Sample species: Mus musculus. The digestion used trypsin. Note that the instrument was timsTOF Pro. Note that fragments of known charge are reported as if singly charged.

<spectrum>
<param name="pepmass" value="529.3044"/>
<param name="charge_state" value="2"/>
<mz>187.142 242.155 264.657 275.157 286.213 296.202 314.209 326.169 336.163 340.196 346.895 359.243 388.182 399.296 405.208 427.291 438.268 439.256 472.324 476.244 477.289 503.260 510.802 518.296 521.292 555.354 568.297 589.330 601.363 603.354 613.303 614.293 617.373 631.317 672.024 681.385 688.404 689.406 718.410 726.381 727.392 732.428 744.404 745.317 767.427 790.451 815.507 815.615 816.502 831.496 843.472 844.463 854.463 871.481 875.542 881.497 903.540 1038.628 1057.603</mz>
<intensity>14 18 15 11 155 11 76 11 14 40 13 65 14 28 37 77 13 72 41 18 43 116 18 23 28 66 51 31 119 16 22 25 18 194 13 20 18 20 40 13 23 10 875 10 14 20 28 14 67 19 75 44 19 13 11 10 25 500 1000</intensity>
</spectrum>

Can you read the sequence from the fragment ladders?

The precursor ion (m/z 529.3044, charge 2+) has a neutral mass of 1056.594 Da.

y ions in order from the C-terminus, measured from water plus a proton (19.018):
y? 340.196: +321.178 = a gap that this step does not resolve
y? 503.260: +163.064 = Y
y? 631.317: +128.057 = Q
y? 744.404: +113.087 = L/I
y? 843.472: +99.068 = V
MH+ exceeds the last y ion by 214.13, corresponding to maybe L/I + T; order not shown

Here is the b series, read from the N-terminus and starting from a proton (1.007):
b? 314.209: +313.202 = a gap that this step does not resolve
b? 427.291: +113.082 = L/I
b? 555.354: +128.063 = Q
b? 718.410: +163.056 = Y
b? 831.496: +113.086 = L/I
From the end of the b ladder to the whole peptide (MH+, less water): 208.09 = maybe A + H; order not shown

Putting the steps together: <gap 214.13>VLQYL<gap 208.09>. This is not a full sequence. Any L could be I.

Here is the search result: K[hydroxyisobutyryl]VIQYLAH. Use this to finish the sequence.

The gap of 214.13 is K[hydroxyisobutyryl], calculated 214.132.
The gap of 208.09 is AH, calculated 208.096.
The whole peptide comes to 1056.597 Da, against 1056.594 measured.

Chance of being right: 90%
Ions assigned:
| m/z | ion |
|---|---|
| 340.196 | y3 |
| 503.260 | y4 |
| 631.317 | y5 |
| 744.404 | y6 |
| 843.472 | y7 |
| 314.209 | b2 |
| 427.291 | b3 |
| 555.354 | b4 |
| 718.410 | b5 |
| 831.496 | b6 |
| 614.293 | y5-17 |
| 187.142 | a1 |
| 286.213 | a2 |
| 399.296 | a3 |
| 1057.603 | parent |
| 518.296 | int(IQYL) |